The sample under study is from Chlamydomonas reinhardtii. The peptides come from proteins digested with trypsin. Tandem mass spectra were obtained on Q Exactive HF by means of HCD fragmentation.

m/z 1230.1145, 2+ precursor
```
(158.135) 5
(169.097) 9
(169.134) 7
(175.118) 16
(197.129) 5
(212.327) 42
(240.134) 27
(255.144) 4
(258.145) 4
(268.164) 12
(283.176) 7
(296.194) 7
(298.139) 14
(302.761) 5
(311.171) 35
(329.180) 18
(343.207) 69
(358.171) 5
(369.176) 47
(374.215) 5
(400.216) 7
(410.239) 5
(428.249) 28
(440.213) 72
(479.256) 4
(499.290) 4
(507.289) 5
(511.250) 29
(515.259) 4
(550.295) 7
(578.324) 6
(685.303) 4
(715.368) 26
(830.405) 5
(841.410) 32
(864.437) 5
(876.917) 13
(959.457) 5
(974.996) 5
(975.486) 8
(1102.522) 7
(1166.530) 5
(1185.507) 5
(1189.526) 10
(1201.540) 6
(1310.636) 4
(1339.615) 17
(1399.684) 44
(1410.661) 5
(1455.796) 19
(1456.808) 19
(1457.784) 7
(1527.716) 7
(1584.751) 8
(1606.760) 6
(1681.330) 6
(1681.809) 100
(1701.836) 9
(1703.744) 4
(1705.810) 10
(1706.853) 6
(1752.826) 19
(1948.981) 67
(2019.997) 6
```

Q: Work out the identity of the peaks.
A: 1681.81 y19, 440.21 b5, 343.21 y3, 1948.98 y22, 369.18 b4, 1399.68 y15, 311.17 internal APAA, 841.41 y19²⁺, 511.25 b6, 240.13 internal APA, 715.37 y7, 1752.83 y20, 175.12 y1, 298.14 b3, 876.92 y20²⁺, 268.16 internal APV, 1189.53 y13, 169.10 internal AP, 1584.75 y18, 169.13 internal PV-CO, 1102.52 y12, 1527.72 y17, 2020.00 y23, 975.00 y22²⁺, 197.13 internal PV, 830.41 y8, 507.29 internal PAAAPV, 258.15 internal LSG, 515.26 y5

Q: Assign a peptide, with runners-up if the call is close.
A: {"[Acetyl]-SAPAAAPVAPGGAPLSGGSADSLGDPAR": "99%"}

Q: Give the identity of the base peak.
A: At m/z 1681.809 the ion is y19, which denotes the last 19 residues (PGGAPLSGGSADSLGDPAR), charge 1+.

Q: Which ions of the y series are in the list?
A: y1, y3, y5, y7, y8, y12, y13, y15, y17, y18, y19, y20, y22 and y23.

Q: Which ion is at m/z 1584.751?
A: The peak at m/z 1584.751 is y18: the last 18 residues (GGAPLSGGSADSLGDPAR), charge 1+.

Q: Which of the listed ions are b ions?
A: b3, b4, b5 and b6.